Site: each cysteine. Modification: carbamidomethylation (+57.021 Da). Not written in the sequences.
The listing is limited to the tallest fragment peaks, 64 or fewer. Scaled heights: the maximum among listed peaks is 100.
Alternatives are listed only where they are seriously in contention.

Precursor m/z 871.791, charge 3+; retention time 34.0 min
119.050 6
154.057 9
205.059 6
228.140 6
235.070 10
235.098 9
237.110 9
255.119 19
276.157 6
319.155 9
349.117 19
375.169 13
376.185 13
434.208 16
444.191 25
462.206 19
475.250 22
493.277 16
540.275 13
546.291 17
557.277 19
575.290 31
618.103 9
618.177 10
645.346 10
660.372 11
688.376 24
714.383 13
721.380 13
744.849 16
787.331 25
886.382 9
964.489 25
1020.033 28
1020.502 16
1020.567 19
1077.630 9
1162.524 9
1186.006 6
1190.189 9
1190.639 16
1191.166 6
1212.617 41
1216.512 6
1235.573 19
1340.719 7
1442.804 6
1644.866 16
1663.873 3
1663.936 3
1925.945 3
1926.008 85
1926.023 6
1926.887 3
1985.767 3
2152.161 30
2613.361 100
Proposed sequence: SM[Oxidation]GGILLPTSAQTKPQGGEVVAVGDGK (prob. 99%)
Monoisotopic mass: 2612.3480 Da | Intensity explained: 60% | Precursor neutral mass: 2612.351 Da | Order not shown by the fragments: S1-M2, P8-Q12, P15-V20, D25-K27
Fragment assignments: p (2613.361), y20 (1926.008), y13 (1212.617), b6 (575.290), y22 (2152.161), y21²⁺ (1020.033), b5-H2O (444.191), b7 (688.376), y5 (475.250), b6-H2O (557.277), b4 (349.117), b5 (462.206), y6 (546.291), a5 (434.208), internal M[Oxidation]GGI (375.169), y4 (376.185), y15²⁺ (721.380), a7 (660.372), b2 (235.070), y7 (645.346), y3 (319.155), y14 (1340.719)

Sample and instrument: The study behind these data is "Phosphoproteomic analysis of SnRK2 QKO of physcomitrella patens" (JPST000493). Sample details: organism: Physcomitrella patens. Protease for the digest: trypsin. The mass spectrometer was TripleTOF 5600.